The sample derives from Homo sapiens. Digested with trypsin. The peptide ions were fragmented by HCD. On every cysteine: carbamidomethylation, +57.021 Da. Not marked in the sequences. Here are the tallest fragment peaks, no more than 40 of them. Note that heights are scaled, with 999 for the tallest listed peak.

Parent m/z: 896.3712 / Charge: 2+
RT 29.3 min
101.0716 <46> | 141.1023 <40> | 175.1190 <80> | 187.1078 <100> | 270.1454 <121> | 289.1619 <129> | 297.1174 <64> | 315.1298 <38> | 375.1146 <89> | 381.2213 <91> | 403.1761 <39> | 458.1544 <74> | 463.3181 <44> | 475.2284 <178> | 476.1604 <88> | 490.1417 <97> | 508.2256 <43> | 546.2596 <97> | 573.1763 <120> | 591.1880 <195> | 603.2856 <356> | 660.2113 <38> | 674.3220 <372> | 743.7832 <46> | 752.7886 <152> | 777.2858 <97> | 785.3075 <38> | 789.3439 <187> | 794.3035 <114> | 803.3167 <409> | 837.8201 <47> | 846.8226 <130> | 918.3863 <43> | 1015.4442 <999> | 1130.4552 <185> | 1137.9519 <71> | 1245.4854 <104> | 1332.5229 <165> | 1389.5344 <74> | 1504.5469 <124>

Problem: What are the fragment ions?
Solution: y_1 at 175.12, y_2 at 289.16, y_4 at 475.23, y_5 at 546.26, y_6 at 603.29, y_7 at 674.32, y_8 at 789.34, y_9 at 918.39, y_10 at 1015.44, y_10++ at 508.23, y_11 at 1130.46, y_12 at 1245.49, y_13 at 1332.52, y_14 at 1389.53, y_15 at 1504.55, y_15++ at 752.79, y_16++ at 803.32, y_17++ at 846.82, b_2 at 187.11, b_4 at 403.18, b_8 at 777.29, y_15-H2O++ at 743.78, y_16-H2O++ at 794.30, y_17-H2O++ at 837.82, b_3-H2O at 270.15, internal-DAGA at 315.13, internal-N[Deamidated]GSD at 375.11

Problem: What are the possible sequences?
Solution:
- VSTN[Deamidated]GSDDPEDAGAGENR, almost certain

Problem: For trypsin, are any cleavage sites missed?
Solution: No missed sites.

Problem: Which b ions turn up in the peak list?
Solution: b2, b4 and b8.

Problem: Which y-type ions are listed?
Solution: y1, y2, y4, y5, y6, y7, y8, y9, y10, y11, y12, y13, y14, y15, y16 and y17.

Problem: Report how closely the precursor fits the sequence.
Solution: The theoretical value, m/z 896.3668, yields a relative error of +4.9 ppm.